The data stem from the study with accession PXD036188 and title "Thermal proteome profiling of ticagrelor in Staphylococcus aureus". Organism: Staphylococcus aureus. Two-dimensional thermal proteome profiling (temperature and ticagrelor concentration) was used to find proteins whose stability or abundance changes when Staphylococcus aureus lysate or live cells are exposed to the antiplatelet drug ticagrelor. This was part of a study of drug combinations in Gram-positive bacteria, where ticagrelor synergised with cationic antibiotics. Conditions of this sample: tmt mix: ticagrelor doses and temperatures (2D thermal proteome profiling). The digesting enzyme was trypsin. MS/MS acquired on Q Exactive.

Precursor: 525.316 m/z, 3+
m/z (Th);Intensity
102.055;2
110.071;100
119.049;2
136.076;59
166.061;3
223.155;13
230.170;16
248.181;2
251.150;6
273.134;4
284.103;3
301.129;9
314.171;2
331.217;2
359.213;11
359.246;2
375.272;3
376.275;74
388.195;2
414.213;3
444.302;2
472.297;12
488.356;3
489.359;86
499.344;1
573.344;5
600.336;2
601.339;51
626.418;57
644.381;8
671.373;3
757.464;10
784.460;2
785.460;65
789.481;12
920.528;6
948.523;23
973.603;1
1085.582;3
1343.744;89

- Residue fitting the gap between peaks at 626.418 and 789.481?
  For a gap of 163.063, the match is tyrosine (Y), with residue mass 163.063.

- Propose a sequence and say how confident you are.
  [+229.1629]-ELEALYHIK[+229.1629] (99%)

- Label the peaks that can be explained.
  y_1 (376.275); y_2 (489.359); y_3 (626.418); y_4 (789.481); y_6 (973.603); b_1 (359.213); b_2 (472.297); b_3 (601.339); b_5 (785.460); b_6 (948.523); b_7 (1085.582); y_1-NH3 (359.246); a_1 (331.217); a_2 (444.302); a_3 (573.344); a_5 (757.464); a_6 (920.528); int. HI-CO (223.155); int. HI (251.150); int. YH-CO (273.134); int. YH (301.129); int. LEA (314.171); int. LYH (414.213); imm(E) (102.055); imm(H) (110.071); imm(Y) (136.076); tag ion (230.170)

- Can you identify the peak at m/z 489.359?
  The signal at m/z 489.359 is annotated y_2: the last 2 residues (IK), charge 1+.

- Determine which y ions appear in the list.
  y1, y2, y3, y4 and y6.

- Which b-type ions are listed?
  b1, b2, b3, b5, b6 and b7.

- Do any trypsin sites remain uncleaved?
  No, none.